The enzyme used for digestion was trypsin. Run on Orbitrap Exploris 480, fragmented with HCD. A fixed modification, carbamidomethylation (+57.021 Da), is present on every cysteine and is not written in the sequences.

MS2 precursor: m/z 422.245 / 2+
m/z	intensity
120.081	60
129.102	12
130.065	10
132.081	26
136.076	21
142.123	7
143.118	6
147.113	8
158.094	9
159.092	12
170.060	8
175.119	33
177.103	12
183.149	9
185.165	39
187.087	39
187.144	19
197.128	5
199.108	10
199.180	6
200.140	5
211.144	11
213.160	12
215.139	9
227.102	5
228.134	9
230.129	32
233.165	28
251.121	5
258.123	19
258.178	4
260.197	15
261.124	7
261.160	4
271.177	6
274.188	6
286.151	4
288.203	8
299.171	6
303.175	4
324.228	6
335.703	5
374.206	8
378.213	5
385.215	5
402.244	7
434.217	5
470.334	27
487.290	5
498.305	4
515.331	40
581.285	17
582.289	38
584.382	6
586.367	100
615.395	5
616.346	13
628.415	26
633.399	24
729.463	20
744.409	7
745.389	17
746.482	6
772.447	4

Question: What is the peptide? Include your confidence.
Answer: AWALNLR
How sure: confident
Alternative assignments: none found

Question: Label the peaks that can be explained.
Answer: y1-17 at 158.094, Imm-W at 159.092, y1 at 175.119, a2 at 230.129, b2 at 258.123, y2-17 at 271.177, y2 at 288.203, ALN internal at 299.171, y6-17^2 at 378.213, y3 at 402.244, y4-17 at 498.305, y4 at 515.331, y5 at 586.367, y6 at 772.447

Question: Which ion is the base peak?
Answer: m/z 586.367 is assigned as y5, that is, the last 5 residues (ALNLR), charge 1+.

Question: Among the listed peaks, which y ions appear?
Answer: y1, y2, y3, y4, y5 and y6.

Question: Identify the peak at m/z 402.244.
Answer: The identity of the m/z 402.244 peak is y3: the last 3 residues (NLR), charge 1+.